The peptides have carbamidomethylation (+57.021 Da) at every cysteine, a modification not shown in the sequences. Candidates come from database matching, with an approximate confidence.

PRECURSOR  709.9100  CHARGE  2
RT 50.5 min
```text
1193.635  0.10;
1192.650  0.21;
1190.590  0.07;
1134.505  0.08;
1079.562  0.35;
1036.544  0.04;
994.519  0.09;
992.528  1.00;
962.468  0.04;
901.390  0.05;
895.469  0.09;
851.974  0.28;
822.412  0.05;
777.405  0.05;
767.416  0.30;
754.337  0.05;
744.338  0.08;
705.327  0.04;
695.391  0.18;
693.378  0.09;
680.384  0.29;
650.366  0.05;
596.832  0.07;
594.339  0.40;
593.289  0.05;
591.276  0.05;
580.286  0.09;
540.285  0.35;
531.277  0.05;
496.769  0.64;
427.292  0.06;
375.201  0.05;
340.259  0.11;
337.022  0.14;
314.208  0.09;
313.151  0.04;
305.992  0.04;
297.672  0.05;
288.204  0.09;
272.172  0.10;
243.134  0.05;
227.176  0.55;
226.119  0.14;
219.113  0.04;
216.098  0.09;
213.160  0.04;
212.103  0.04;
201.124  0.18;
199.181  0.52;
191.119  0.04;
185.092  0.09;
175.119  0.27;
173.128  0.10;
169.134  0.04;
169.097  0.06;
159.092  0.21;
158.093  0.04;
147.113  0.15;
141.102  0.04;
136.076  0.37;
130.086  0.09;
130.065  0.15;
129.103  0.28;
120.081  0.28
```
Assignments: y1 +R = 175.119, y2 +L = 288.204, y6 = 680.384, y7 +S = 767.416, y8 +Q = 895.469, y9 +P = 992.528, y9^2+ = 496.769, y10 +S = 1079.562, y10^2+ = 540.285, y11 +L = 1192.650, y11^2+ = 596.832, b2 +LL = 227.176, b3 +L = 340.259, b4 +S = 427.292, y1-NH3 = 158.093, y10-H2O^2+ = 531.277, a2 = 199.181, int. LS-CO = 173.128, int. SP = 185.092, int. LS = 201.124, int. QS = 216.098, int. PQ = 226.119, int. SPQ = 313.151, int. LLS = 314.208
Top candidate: LLLSPQSPTHGLR, 0.99
Formula: C63H107N19O18; Monoisotopic mass: 1417.8041 Da; Explained intensity: 58%; Protein: Protein fuzzy homolog (FUZ, Q9BT04); Protein positions: 392-404; Organism: Homo sapiens; Neutral mass: 1417.805 Da

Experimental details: The sample originates from Homo sapiens. Fragmentation: HCD.